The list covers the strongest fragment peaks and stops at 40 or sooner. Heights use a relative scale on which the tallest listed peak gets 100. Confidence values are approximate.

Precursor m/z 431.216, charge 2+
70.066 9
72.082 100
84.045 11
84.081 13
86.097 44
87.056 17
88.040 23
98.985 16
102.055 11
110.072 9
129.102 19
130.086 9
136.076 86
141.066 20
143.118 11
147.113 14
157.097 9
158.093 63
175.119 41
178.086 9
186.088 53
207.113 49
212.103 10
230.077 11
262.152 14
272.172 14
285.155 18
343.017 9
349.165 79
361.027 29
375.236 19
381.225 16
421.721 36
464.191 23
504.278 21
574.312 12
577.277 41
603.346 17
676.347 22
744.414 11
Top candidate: NAVIDC(pam)R (0.90)
Intensity explained: 51%
Backbone bonds with an ion: 5 of 6
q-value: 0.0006
Protein: Adhesin domain-containing protein (Esi_0024_0144, D8LJ91)
Taxon: Ectocarpus siliculosus
Measured neutral mass: 860.417 Da
Ion assignments:
- 175.119: y1
- 349.165: y2
- 464.191: y3
- 577.277: y4
- 676.347: y5
- 186.088: b2
- 285.155: b3
- 87.056: a1
- 158.093: a2
- 72.082: imm V
- 86.097: imm L/I
- 88.040: imm D

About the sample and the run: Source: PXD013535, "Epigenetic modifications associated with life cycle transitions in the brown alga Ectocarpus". Organism of origin: Ectocarpus siliculosus. Peptides were generated by digestion with trypsin. How were the spectra acquired? On Q Exactive HF-X, using HCD.